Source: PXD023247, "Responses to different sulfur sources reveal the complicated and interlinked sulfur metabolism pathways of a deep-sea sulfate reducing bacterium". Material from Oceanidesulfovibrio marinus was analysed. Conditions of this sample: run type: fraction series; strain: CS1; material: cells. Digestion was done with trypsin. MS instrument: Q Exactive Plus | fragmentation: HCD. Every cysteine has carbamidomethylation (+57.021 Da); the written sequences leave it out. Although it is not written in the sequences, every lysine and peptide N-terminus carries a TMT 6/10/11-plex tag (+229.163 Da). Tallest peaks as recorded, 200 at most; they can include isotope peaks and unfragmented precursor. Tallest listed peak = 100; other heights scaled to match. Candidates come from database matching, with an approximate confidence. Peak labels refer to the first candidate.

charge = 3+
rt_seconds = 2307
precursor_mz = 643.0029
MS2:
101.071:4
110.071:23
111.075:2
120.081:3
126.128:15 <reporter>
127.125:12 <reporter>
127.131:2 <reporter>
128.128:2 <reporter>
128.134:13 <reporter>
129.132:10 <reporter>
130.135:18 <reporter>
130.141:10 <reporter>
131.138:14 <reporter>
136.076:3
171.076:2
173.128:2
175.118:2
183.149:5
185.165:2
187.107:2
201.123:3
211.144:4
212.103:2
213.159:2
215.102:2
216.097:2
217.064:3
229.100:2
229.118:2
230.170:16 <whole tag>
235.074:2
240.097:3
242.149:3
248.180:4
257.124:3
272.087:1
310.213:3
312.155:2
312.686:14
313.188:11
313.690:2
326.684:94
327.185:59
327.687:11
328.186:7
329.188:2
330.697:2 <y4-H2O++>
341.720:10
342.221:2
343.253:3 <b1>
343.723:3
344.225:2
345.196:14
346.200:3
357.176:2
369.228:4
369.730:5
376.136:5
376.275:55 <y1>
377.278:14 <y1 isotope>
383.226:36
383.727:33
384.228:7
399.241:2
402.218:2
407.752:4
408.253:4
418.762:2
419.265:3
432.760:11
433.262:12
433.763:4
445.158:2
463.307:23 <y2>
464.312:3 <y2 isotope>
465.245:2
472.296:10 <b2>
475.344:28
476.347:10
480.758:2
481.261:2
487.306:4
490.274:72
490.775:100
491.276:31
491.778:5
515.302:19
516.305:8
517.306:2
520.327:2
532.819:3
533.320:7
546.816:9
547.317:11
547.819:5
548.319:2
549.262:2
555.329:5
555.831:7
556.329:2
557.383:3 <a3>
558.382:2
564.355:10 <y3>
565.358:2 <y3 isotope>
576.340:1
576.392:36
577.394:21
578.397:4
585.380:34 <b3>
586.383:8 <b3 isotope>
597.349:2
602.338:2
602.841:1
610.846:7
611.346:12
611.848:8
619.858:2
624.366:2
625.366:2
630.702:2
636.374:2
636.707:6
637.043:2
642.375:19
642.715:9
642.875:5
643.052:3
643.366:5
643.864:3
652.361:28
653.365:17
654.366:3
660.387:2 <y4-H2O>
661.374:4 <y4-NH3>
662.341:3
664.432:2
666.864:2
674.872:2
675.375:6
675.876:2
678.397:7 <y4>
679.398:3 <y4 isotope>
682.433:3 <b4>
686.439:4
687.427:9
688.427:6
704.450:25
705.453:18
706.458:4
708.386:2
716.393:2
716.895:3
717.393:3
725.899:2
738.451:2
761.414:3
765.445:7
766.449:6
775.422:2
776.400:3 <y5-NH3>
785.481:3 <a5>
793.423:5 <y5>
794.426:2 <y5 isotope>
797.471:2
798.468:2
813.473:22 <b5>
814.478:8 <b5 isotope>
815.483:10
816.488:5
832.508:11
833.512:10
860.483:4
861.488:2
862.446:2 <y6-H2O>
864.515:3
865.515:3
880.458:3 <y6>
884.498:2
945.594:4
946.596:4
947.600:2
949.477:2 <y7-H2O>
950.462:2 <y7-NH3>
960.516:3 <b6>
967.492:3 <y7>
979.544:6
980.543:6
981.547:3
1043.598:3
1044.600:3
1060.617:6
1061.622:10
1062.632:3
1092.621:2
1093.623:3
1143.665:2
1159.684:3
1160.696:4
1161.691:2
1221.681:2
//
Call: LELPMM[Oxidation]SSDNTSK
Confidence: confident, 98%
Mods: oxidation on M6; Elemental formula: C75[13C]8H141N17[15N]2O28S2; Theoretical neutral mass: 1925.9844 Da; Error: +1.3 ppm; Bond coverage: 12 of 12; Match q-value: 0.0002; Species: Oceanidesulfovibrio marinus; Observed mass: 1925.987 Da